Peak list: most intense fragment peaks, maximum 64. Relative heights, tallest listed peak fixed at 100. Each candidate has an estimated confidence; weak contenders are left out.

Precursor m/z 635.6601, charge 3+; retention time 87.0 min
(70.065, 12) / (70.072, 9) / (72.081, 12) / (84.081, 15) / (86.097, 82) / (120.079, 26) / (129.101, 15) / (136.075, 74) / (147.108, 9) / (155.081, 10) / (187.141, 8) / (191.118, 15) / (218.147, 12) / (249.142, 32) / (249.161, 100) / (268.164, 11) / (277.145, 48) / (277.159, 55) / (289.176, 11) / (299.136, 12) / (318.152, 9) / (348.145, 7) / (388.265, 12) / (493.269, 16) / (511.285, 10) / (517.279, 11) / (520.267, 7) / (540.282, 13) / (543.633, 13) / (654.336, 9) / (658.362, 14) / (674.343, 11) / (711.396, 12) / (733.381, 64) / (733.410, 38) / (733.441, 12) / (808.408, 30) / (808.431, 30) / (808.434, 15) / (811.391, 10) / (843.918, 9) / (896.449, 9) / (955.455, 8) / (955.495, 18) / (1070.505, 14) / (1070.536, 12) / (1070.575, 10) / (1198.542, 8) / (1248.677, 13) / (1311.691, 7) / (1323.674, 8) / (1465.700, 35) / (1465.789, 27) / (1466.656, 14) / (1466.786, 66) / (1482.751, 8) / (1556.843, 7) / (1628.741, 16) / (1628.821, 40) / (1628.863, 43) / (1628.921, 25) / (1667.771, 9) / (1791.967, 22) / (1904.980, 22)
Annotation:
  147.11 y1
  218.15 y2
  289.18 y3
  388.27 y4
  517.28 y5
  654.34 y6
  711.40 y7
  808.43 y8
  955.50 y9
  1070.54 y10
  1311.69 y12
  1465.79 y14
  733.38 y14^2+
  1628.86 y15
  1791.97 y16
  896.45 y16^2+
  277.16 b2
  129.10 y1-18
  540.28 b9-18^2+
  249.16 a2
  1904.98 prec
  155.08 internal PG
  268.16 internal PGL
  511.29 internal PGLKD
  658.36 internal PGLKDF
  70.07 immonium P
  72.08 immonium V
  84.08 immonium K-17
  86.10 immonium L/I
  120.08 immonium F
  136.08 immonium Y
Hits:
- IYYPGLKDFPGHEVAAK (confidence 0.50)
- IYYPGIKDFPGHEVAAK (confidence 0.50)

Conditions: Sample details: organism: Lactobacillus reuteri; strain: ATCC 23272; material: cell pellet; time: 60 h growth; medium: MRS broth, anaerobic. Protease for the digest: trypsin. Which instrument? TripleTOF 5600.